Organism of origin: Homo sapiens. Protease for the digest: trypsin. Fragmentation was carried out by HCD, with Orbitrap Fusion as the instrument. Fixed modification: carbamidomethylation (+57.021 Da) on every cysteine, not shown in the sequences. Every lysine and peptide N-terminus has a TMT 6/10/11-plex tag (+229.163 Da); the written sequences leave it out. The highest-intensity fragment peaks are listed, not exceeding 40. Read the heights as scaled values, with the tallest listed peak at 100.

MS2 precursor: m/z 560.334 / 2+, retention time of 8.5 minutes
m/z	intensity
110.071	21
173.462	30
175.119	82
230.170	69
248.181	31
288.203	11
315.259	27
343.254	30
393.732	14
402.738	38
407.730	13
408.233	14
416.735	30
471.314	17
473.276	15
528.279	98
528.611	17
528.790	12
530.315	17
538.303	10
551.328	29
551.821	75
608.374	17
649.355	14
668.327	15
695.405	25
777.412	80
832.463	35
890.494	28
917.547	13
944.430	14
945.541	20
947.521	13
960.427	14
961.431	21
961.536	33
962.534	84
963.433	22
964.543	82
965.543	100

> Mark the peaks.
mz,ion
110.071,immonium H
175.119,y1
230.170,cleaved tag
288.203,y2
315.259,a1
343.254,b1
407.730,b6-18(2+)
408.233,y3-17
416.735,b6(2+)
471.314,b3
473.276,b7(2+)
551.328,precursor-18(2+)
551.821,precursor-17(2+)
608.374,b4
649.355,y5
695.405,b5
777.412,y7
832.463,b6
917.547,a7
945.541,b7

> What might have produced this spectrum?
IGAHSHIR
ID confidence: almost certain, 99%